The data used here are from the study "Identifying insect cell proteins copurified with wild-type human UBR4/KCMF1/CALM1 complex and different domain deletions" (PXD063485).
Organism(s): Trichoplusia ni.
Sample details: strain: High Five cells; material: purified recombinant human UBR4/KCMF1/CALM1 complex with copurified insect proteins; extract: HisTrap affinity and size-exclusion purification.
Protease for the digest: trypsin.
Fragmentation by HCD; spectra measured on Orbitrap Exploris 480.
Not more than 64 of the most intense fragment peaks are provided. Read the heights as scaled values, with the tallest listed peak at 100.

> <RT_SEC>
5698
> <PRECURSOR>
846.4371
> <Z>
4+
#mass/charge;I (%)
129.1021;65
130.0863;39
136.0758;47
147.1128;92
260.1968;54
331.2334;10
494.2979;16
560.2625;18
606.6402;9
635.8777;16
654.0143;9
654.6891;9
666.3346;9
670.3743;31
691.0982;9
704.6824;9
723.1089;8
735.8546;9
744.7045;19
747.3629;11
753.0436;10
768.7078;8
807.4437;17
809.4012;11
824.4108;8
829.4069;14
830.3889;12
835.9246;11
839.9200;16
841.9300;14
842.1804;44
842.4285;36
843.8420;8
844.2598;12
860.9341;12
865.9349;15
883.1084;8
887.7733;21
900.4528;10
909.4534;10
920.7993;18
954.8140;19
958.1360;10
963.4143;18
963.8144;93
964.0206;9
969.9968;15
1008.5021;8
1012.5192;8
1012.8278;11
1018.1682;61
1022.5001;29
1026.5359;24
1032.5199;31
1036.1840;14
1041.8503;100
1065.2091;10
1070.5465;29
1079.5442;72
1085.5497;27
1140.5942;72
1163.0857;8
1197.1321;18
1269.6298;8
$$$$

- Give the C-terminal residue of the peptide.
  K = lysine.

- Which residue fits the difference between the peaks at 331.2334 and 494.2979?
  Spacing 163.0645 -> tyrosine (Y), residue mass 163.0633.

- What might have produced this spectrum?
  [+42.0106]-ARESSAGFDRHITIFSPEGRLYQVEYALK
P(correct): 99%
Alternatives: n/a

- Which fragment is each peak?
  y1-H2O (129.1021), y1-NH3 (130.0863), Y immonium (136.0758), y1 (147.1128), y2 (260.1968), y3 (331.2334), y4 (494.2979), b10++ (560.2625), b16+++ (606.6402), y11++ (670.3743), b13++ (735.8546), b20+++ (753.0436), y20+++ (807.4437), b8-H2O (830.3889), p-H2O++++ (841.9300), p-NH3++++ (842.1804), p-NH3++++ 13C (842.4285), b15++ (865.9349), b23+++ (887.7733), b16++ (909.4534), b24+++ (920.7993), b9 (963.4143), b25+++ (963.8144), b26+++ (1018.1682), b18++ (1022.5001), b27+++ (1041.8503), b28+++ (1079.5442)

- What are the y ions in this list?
  y1, y2, y3, y4, y11 and y20.

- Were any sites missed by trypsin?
  3 left uncut: after R2, R10 and R20.

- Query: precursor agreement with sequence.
  That is an error of +2.6 ppm, since the calculated m/z is 846.4349.

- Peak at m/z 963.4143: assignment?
  m/z 963.4143 is labelled b9, which refers to the first 9 residues (ARESSAGFD), charge 1+.